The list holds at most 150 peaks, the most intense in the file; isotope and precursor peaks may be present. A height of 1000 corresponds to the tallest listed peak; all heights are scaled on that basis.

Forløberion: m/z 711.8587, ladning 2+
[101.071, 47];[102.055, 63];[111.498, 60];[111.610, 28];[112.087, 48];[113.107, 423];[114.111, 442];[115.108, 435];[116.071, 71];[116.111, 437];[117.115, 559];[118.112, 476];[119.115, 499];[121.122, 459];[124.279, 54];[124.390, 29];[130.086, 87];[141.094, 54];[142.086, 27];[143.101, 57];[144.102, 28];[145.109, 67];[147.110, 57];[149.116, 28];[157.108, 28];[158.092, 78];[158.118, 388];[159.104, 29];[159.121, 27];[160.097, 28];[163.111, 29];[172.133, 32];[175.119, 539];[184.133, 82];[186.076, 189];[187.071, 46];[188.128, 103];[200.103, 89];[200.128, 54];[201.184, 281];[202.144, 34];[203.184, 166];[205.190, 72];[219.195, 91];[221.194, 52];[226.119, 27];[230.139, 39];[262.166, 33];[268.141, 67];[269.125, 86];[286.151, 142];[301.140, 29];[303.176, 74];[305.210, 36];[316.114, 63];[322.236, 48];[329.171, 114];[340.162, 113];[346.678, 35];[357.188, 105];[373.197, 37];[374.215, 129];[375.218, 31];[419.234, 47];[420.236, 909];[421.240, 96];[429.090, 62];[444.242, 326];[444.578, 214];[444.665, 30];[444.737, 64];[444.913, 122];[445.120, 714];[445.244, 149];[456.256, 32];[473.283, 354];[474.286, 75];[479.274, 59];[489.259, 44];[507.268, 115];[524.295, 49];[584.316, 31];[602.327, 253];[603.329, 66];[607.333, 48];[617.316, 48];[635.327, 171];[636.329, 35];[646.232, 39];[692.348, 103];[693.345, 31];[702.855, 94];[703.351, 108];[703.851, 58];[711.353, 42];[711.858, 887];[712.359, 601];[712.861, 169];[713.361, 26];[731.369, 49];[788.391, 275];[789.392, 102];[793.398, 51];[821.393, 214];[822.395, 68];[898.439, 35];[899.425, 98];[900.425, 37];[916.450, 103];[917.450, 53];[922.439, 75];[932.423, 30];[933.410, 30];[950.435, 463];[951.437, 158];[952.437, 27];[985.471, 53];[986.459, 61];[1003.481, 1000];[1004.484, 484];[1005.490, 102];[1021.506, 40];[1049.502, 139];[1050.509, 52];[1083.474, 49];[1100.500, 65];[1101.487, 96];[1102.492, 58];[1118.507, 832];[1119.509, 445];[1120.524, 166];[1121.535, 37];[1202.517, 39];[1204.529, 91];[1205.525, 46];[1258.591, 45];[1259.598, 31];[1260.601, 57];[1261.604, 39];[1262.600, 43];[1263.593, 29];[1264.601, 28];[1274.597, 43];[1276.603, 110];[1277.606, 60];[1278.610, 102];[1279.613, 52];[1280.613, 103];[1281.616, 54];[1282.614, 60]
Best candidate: (+304.21)-N(+0.98)SQGEEVAQR [very high, 99%]
Monoisotopic mass: 1421.7053 Da
Share of listed intensity explained: 64%
Cleavages seen: 9 of 9
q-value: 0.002
Stretches of unproven order: none
Fragment ions:
- y(1) +R, 175.119
- y(2) +Q, 303.176
- y(3) +A, 374.215
- y(4) +V, 473.283
- y(5) +E, 602.327
- y(6) +E, 731.369
- y(7) +G, 788.391
- y(8) +Q, 916.450
- y(9) +S, 1003.481
- b(1) +(+304.21)-N(+0.98), 420.236
- b(2) +S, 507.268
- b(3) +Q, 635.327
- b(4) +G, 692.348
- b(5) +E, 821.393
- b(6) +E, 950.435
- b(7) +V, 1049.502
- y(1)-H2O, 157.108
- y(1)-NH3, 158.092
- y(2)-NH3, 286.151
- y(3)-NH3, 357.188
- y(4)-NH3, 456.256
- y(5)-H2O, 584.316
- y(8)-H2O, 898.439
- y(8)-NH3, 899.425
- y(9)-H2O, 985.471
- y(9)-NH3, 986.459
- b(2)-H2O, 489.259
- b(3)-H2O, 617.316
- b(6)-H2O, 932.423
- b(6)-NH3, 933.410
- a(2), 479.274
- a(3), 607.333
- a(5), 793.398
- a(6), 922.439
- a(7), 1021.506
- precursor-H2O 2+, 702.855
- precursor-NH3 2+, 703.351
- precursor 2+, 711.858
- int. GE, 187.071
- int. AQ, 200.103
- int. GEE, 316.114
- immonium Q, 101.071
- immonium E, 102.055
- immonium R-NH3, 112.087
- cleaved tag, 305.210
- reporter, 113.107
- reporter, 114.111
- reporter, 115.108
- reporter, 116.111
- reporter, 117.115
- reporter, 118.112
- reporter, 119.115
- reporter, 121.122
- y(3) isotope, 375.218
- b(1) isotope, 421.240
- y(4) isotope, 474.286
- y(5) isotope, 603.329
- b(3) isotope, 636.329
- b(4) isotope, 693.345
- precursor-NH3 2+ isotope, 703.851
- precursor 2+ isotope, 712.359
- precursor 2+ 2nd isotope, 712.861
- precursor 2+ 3rd isotope, 713.361
- y(7) isotope, 789.392
- b(5) isotope, 822.395
- y(8)-NH3 isotope, 900.425
- y(8) isotope, 917.450
- b(6) isotope, 951.437
- b(6) 2nd isotope, 952.437
- y(9) isotope, 1004.484
- y(9) 2nd isotope, 1005.490
- b(7) isotope, 1050.509

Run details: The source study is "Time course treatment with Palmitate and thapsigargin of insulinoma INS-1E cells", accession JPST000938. Sample species: Rattus rattus. The sample: material: INS-1E insulinoma cells; strain: INS-1E. Enzyme: trypsin. Acquisition details: instrument LTQ Orbitrap Velos, fragmentation HCD.